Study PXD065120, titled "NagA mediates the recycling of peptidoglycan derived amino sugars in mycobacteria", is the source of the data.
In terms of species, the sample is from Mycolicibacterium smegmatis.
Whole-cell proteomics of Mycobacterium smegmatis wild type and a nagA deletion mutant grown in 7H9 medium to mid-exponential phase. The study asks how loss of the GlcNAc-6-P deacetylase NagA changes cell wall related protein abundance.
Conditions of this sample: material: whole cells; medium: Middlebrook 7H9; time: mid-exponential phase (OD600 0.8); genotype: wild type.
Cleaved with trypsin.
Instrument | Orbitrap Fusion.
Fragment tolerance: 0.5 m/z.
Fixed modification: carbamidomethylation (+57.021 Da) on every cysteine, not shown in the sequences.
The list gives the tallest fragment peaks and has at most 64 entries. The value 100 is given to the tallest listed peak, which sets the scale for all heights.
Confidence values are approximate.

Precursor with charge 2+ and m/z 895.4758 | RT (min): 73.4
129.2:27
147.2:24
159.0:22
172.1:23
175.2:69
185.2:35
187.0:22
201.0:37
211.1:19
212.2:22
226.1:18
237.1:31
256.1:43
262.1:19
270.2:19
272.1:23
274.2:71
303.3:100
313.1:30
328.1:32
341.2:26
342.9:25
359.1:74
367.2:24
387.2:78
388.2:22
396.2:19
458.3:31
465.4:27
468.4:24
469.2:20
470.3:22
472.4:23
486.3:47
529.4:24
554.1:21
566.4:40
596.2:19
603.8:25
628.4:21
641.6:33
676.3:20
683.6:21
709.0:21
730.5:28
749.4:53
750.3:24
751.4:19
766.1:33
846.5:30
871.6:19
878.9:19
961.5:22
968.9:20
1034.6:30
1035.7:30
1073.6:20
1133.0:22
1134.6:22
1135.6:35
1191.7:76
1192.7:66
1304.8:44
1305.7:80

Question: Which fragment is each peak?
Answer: 175.2 (y1+), 303.3 (y2+), 749.4 (y6+), 1134.6 (y10+), 1191.7 (y11+), 1304.8 (y12+), 159.0 (b2+), 274.2 (b3+), 387.2 (b4+), 486.3 (b5+), 472.4 (y4-NH3+), 846.5 (y7-H2O+), 256.1 (b3-H2O+), 468.4 (b5-H2O+), 458.3 (a5+), 628.4 (a7+), 388.2 (b4+ iso1), 750.3 (y6+ iso1), 1192.7 (y11+ iso1)

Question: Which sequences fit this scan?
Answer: GTDIVLGGNVDFLADKR
Posterior probability: 0.99
Alternatives: none in contention

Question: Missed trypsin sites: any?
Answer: Yes, 1: after K16.

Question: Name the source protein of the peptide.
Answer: Protein translocase subunit SecA 1 (secA1, P71533), residues 488 to 504.